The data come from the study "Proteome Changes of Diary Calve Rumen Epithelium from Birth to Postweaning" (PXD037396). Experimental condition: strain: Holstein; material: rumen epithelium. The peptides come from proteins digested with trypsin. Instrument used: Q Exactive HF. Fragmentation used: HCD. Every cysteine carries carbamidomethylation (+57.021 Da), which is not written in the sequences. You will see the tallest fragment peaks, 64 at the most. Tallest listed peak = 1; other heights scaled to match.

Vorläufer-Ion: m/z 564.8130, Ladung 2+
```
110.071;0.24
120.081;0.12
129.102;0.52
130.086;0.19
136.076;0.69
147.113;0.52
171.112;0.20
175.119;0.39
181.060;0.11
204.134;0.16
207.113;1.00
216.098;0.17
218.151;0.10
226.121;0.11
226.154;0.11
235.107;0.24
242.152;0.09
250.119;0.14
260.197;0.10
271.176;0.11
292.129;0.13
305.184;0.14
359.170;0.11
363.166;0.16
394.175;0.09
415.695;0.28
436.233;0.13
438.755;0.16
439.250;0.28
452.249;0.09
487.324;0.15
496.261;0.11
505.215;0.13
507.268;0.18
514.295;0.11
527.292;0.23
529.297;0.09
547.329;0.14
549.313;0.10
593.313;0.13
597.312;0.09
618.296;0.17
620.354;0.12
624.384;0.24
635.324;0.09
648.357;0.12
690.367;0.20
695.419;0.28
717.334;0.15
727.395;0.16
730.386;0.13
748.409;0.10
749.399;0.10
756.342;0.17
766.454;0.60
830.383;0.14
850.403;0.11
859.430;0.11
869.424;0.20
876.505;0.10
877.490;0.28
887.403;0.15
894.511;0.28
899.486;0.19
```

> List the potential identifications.
AYQAAHNLIK
Confidence in the match: very high, 99%

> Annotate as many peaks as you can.
ion	m/z
Imm-H	110.071
y1-H2O+	129.102
y1-NH3+	130.086
Imm-Y	136.076
y1+	147.113
a2+	207.113
b2+	235.107
y2+	260.197
internal YQ	292.129
b3+	363.166
internal AHNL	436.233
y8-NH3++	439.250
y4+	487.324
y9++	529.297
y5+	624.384
y6+	695.419
b7+	756.342
y7+	766.454
b8+	869.424
y8-NH3+	877.490
y8+	894.511

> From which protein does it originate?
Cytosolic beta-glucosidase (GBA3, A0A3Q1M378), residues 190 to 199.